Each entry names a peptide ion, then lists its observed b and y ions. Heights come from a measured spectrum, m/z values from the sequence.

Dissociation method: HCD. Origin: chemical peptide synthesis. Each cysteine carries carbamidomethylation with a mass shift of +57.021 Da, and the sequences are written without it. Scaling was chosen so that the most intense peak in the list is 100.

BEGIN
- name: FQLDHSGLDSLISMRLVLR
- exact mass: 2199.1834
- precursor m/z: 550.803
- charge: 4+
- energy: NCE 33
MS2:
* 175.119: 15 y1+
* 276.134: 33 b2+
* 321.156: 4 b5++
* 394.252: 3 y6++
* 437.768: 18 y7++
* 494.310: 36 y8++
* 500.355: 3 y4+
* 550.852: 19 y9++
* 566.322: 44 y15+++
* 594.368: 65 y10++
* 604.665: 24 y16+++
* 642.359: 53 y17+++
* 651.882: 54 y11++
* 685.046: 11 y18+++
* 708.424: 14 y12++
* 736.935: 71 y13++
* 780.451: 100 y14++
* 785.358: 4 b7+
* 848.980: 15 y15++
* 906.493: 10 y16++
END

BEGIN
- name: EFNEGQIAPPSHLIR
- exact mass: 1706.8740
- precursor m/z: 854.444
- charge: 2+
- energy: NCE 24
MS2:
* 175.119: 5 y1+
* 277.118: 1 b2+
* 288.203: 2 y2+
* 391.161: 3 b3+
* 401.287: 2 y3+
* 520.204: 5 b4+
* 538.346: 3 y4+
* 577.225: 2 b5+
* 594.846: 3 y11++
* 659.367: 2 y12++
* 705.284: 9 b6+
* 716.389: 6 y13++
* 722.431: 5 y6+
* 789.923: 1 y14++
* 818.368: 10 b7+
* 819.484: 100 y7+
* 889.405: 14 b8+
* 890.521: 45 y8+
* 1003.605: 16 y9+
* 1131.663: 4 y10+
* 1188.685: 9 y11+
* 1317.727: 2 y12+
* 1533.770: 2 b14+
END

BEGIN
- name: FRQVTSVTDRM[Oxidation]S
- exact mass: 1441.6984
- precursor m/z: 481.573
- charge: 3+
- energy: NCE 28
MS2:
* 106.050: 6 y1+
* 216.621: 2 b3++
* 266.156: 2 b4++
* 304.177: 3 b2+
* 313.134: 13 y5++
* 316.679: 15 b5++
* 360.195: 5 b6++
* 362.668: 4 y6++
* 409.186: 7 y3+
* 409.730: 1 b7++
* 432.235: 11 b3+
* 460.253: 3 b8++
* 524.213: 26 y4+
* 531.304: 18 b4+
* 595.817: 2 b10++
* 625.261: 100 y5+
* 632.352: 19 b5+
* 669.335: 2 b11++
* 719.383: 39 b6+
* 724.329: 12 y6+
* 811.361: 19 y7+
* 818.452: 10 b7+
* 912.409: 2 y8+
END

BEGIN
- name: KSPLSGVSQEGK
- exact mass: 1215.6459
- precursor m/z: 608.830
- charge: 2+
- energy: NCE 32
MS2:
* 147.113: 6 y1+
* 204.134: 24 y2+
* 216.134: 28 b2+
* 333.177: 8 y3+
* 426.271: 7 b4+
* 452.740: 1 y9++
* 461.235: 6 y4+
* 501.267: 90 y10++
* 513.303: 4 b5+
* 535.777: 4 b11++
* 544.783: 13 y11++
* 548.267: 32 y5+
* 647.336: 7 y6+
* 669.393: 5 b7+
* 704.357: 31 y7+
* 791.389: 97 y8+
* 884.484: 4 b9+
* 904.473: 31 y9+
* 1001.526: 100 y10+
* 1013.526: 7 b10+
* 1070.548: 11 b11+
* 1088.558: 43 y11+
END

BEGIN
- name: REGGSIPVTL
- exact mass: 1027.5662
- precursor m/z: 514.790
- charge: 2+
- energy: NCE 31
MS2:
* 132.102: 14 y1+
* 233.150: 51 y2+
* 300.659: 5 b6++
* 349.185: 11 b7++
* 429.271: 12 y4+
* 449.243: 4 b9++
* 487.226: 13 b5+
* 600.310: 100 b6+
* 697.363: 2 b7+
* 796.431: 71 b8+
* 897.479: 12 b9+
END

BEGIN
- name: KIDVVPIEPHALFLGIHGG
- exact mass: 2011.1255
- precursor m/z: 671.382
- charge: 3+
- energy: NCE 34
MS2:
* 242.186: 12 b2+
* 270.120: 100 y3+
* 326.705: 4 b6++
* 357.213: 18 b3+
* 383.204: 5 y4+
* 440.225: 14 y5+
* 447.768: 1 b8++
* 456.282: 14 b4+
* 511.283: 18 y10++
* 553.309: 12 y6+
* 555.350: 36 b5+
* 559.809: 29 y11++
* 564.824: 17 b10++
* 600.343: 14 b11++
* 624.330: 4 y12++
* 652.403: 2 b6+
* 656.885: 8 b12++
* 680.872: 2 y13++
* 700.378: 13 y7+
* 729.399: 36 y14++
* 730.419: 11 b13++
* 765.487: 6 b7+
* 778.933: 6 y15++
* 786.961: 2 b14++
* 813.462: 14 y8+
* 815.472: 8 b15++
* 884.499: 17 y9+
* 885.981: 2 y17++
* 894.529: 14 b8+
* 991.582: 2 b9+
* 1021.558: 6 y10+
* 1118.611: 20 y11+
* 1247.653: 2 y12+
END